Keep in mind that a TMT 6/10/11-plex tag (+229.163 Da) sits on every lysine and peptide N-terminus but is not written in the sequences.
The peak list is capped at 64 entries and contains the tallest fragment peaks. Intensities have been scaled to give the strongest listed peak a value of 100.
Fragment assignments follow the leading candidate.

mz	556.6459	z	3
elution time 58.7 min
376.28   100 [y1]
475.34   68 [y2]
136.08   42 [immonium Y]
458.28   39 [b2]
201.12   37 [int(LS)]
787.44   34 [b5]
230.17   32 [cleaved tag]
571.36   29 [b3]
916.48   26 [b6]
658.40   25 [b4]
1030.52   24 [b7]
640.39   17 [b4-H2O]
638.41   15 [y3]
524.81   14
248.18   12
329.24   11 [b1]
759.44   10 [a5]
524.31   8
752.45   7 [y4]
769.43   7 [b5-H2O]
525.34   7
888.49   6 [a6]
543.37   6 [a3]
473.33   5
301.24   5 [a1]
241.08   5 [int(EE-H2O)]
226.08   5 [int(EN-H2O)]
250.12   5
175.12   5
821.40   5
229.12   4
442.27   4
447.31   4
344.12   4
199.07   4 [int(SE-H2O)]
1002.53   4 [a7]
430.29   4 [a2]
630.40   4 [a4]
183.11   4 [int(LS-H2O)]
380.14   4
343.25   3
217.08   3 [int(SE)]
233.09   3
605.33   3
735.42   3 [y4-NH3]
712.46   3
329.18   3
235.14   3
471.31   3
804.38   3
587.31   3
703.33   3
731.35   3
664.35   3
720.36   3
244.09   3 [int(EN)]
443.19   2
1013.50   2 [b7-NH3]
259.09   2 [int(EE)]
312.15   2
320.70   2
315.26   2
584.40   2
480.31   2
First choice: VELSEENYVK (99%)
Modified residues: only the fixed ones
Formula: C69[13C]8H124N14[15N]2O24
Monoisotopic mass: 1666.9183 Da
Precursor error: -1.5 ppm
Cleavages seen: 9 of 9
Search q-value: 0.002
Residues the ladder does not order: none

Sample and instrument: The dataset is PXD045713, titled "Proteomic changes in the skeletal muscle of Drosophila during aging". Species: Drosophila melanogaster. Experimental condition: run type: fraction series; strain: w1118; material: thorax (skeletal muscle), male; mixed conditions: age 1 week and 8 weeks; fraction: 8. Digestion enzyme: trypsin. MS/MS on Orbitrap Fusion, fragmentation by HCD.